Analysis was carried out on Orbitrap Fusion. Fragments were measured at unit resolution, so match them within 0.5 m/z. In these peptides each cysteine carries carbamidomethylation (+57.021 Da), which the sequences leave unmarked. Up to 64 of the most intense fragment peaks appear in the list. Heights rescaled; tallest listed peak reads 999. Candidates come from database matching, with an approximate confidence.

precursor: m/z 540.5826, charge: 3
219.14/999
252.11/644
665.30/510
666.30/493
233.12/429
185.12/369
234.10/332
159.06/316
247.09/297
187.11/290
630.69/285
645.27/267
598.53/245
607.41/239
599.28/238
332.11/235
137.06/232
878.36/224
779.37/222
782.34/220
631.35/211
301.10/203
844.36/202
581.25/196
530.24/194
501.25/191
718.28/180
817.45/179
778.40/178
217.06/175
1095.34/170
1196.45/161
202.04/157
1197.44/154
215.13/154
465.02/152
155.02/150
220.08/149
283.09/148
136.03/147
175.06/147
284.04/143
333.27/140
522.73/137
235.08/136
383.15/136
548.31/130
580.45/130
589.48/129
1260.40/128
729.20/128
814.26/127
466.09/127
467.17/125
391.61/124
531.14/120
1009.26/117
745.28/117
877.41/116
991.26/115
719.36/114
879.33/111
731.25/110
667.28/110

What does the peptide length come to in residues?
A total of 13 residues.

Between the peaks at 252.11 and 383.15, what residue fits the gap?
The gap equals 131.04 and corresponds to methionine (M), which has a residue mass of 131.04.

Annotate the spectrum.
155.02 y1, 252.11 y2, 383.15 y3, 530.24 y4, 645.27 y5, 782.34 y6, 391.61 y6++, 522.73 y8++, 580.45 y9++, 1260.40 y10, 630.69 y10++, 247.09 b2, 137.06 y1-H2O, 219.14 a2, 548.31 a5

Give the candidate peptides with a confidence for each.
VFITDDFHDM[Oxidation]MPK[Label:13C(6)15N(2)] 85%; or VFITDDFHDMM[Oxidation]PK[Label:13C(6)15N(2)] 15%

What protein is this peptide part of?
Endoplasmin (HSP90B1, P14625), residues 416 to 428.

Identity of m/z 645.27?
m/z 645.27 is assigned as y5, that is, the last 5 residues (DMMPK), charge 1+.

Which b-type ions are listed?
b2.